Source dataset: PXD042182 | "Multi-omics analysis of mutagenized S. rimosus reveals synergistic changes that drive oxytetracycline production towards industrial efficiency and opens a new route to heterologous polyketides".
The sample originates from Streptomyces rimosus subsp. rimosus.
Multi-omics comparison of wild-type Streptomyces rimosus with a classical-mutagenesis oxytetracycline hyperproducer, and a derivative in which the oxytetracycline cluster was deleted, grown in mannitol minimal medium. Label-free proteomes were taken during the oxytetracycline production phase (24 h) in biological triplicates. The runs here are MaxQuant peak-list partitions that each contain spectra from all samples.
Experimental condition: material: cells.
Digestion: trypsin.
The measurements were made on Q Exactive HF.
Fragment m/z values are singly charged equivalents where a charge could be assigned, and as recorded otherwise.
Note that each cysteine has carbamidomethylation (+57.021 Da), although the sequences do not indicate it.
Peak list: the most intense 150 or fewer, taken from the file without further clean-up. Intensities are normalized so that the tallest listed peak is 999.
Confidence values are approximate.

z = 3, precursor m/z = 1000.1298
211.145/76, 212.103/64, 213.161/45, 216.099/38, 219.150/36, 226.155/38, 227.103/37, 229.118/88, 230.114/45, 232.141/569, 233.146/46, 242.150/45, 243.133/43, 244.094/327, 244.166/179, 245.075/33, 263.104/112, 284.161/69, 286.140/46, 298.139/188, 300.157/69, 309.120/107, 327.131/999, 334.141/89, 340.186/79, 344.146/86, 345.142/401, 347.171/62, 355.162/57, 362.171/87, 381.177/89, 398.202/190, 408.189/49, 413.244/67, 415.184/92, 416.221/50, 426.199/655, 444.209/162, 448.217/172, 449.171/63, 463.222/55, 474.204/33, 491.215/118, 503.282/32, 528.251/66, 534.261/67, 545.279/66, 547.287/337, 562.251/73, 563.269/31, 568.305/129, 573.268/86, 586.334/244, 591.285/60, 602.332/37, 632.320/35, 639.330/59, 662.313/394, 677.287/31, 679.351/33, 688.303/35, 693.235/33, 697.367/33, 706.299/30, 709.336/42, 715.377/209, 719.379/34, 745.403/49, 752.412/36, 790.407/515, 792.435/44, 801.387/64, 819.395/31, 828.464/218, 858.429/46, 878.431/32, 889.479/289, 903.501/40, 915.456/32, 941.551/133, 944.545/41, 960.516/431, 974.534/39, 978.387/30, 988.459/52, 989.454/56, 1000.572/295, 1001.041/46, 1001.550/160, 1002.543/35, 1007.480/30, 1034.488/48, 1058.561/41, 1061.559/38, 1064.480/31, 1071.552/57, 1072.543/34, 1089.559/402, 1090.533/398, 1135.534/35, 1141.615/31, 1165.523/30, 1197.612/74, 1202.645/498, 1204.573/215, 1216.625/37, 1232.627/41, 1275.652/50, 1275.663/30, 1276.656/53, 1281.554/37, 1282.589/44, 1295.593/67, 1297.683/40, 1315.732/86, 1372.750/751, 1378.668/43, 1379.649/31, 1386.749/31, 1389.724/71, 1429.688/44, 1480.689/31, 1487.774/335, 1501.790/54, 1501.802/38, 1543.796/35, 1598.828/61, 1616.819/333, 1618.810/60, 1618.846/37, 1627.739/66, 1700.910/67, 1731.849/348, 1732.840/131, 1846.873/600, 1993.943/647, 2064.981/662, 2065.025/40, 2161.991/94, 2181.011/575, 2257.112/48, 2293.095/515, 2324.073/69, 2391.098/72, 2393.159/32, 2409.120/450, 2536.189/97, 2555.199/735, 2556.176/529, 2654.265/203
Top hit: DGATVFDLDAFDDEDGLIEAVKDVTDGR
Match confidence: 0.99
Next best: none in contention
Modifications: none
Mass error: -1.7 ppm
Cleavages seen: 24 of 27
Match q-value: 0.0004
Precursor neutral mass: 2997.368 Da
Order not shown by the fragments: D1-A3, G27-R28
Explained peaks:
- 212.103: internal GAT-H2O
- 216.099: a3
- 229.118: internal DL
- 230.114: internal GAT
- 232.141: y2
- 233.146: y2 iso1
- 243.133: internal IE
- 244.094: b3
- 263.104: internal FD
- 286.140: internal DGL
- 300.157: internal LDA
- 327.131: b4-H2O
- 334.141: internal DAF
- 344.146: internal DLD
- 345.142: b4
- 347.171: y3
- 362.171: internal VFD
- 413.244: internal GLIE
- 415.184: internal DLDA
- 426.199: b5-H2O
- 444.209: b5
- 448.217: y4
- 449.171: internal DAFD
- 463.222: internal TVFD
- 491.215: internal FDLD
- 545.279: y10++
- 547.287: y5
- 573.268: b6-H2O
- 591.285: b6
- 662.313: y6
- 688.303: b7-H2O
- 790.407: y7
- 801.387: b8-H2O
- 819.395: b8
- 889.479: y8
- 960.516: y9
- 1071.552: y10-H2O
- 1089.559: y10
- 1202.645: y11
- 1204.573: y22++
- 1315.732: y12
- 1372.750: y13
- 1487.774: y14
- 1616.819: y15
- 1731.849: y16
- 1732.840: y16 iso1
- 1846.873: y17
- 1993.943: y18
- 2064.981: y19
- 2161.991: y20-H2O
- 2293.095: y21
- 2391.098: y22-NH3
- 2555.199: y23
- 2654.265: y24